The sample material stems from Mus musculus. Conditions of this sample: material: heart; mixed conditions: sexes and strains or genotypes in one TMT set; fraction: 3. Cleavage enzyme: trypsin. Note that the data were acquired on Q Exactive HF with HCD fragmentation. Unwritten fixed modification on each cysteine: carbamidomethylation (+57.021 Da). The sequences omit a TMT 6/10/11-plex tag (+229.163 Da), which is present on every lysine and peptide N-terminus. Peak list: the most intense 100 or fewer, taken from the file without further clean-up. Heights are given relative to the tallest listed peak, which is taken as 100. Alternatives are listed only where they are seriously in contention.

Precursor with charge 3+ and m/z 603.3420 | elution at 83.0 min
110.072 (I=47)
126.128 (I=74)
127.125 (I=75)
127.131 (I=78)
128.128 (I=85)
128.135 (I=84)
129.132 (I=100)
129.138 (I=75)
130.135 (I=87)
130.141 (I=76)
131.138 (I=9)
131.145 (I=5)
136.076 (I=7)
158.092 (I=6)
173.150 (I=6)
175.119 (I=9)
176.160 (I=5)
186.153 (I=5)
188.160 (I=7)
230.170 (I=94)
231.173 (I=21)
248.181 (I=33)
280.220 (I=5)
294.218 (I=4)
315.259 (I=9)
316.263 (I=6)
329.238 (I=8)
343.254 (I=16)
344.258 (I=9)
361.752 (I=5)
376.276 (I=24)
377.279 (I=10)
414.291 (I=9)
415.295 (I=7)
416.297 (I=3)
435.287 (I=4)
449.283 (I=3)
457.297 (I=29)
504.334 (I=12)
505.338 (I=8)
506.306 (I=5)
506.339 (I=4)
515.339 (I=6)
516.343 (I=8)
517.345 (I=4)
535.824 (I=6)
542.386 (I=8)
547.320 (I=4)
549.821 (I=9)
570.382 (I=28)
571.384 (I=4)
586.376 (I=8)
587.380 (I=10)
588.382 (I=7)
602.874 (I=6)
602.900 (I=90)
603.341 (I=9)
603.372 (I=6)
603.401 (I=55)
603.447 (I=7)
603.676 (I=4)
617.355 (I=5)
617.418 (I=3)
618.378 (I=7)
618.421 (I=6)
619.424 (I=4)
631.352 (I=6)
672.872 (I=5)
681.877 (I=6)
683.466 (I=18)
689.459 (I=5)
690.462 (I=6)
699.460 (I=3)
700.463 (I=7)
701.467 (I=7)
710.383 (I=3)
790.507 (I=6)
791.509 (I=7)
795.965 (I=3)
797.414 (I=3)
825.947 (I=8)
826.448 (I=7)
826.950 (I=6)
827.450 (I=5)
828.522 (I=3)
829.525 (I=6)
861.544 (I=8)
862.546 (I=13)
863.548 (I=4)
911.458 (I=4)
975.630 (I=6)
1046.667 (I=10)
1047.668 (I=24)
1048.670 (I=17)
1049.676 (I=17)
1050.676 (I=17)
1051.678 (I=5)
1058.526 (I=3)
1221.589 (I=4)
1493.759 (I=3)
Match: KYFNSYTLTGR
Assignment confidence: highly likely
Modified residues: only the fixed ones; Calculated mass: 1807.0034 Da; Precursor mass error: +0.4 ppm; Cleavages seen: 8 of 10; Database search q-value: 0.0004; Protein: ATP synthase F(0) complex subunit k, mitochondrial (Atp5mk, Q78IK2); Organism: Mus musculus; Neutral mass: 1807.004 Da
Marked peaks: 126.13: reporter ion; 127.13: reporter ion; 127.13: reporter ion; 128.13: reporter ion; 128.14: reporter ion; 129.13: reporter ion; 129.14: reporter ion; 130.14: reporter ion; 130.14: reporter ion; 131.14: reporter ion; 131.15: reporter ion; 136.08: Y immonium; 158.09: y(1)-NH3; 175.12: y(1); 230.17: cleaved tag; 231.17: cleaved tag M+1; 294.22: b(1)^2; 449.28: b(3)^2; 506.31: b(4)^2; 547.32: y(5); 549.82: b(5)^2; 603.34: precursor^3; 631.35: b(6)^2; 672.87: b(7)-H2O^2; 681.88: b(7)^2; 710.38: y(6); 797.41: y(7); 911.46: y(8); 1058.53: y(9); 1221.59: y(10)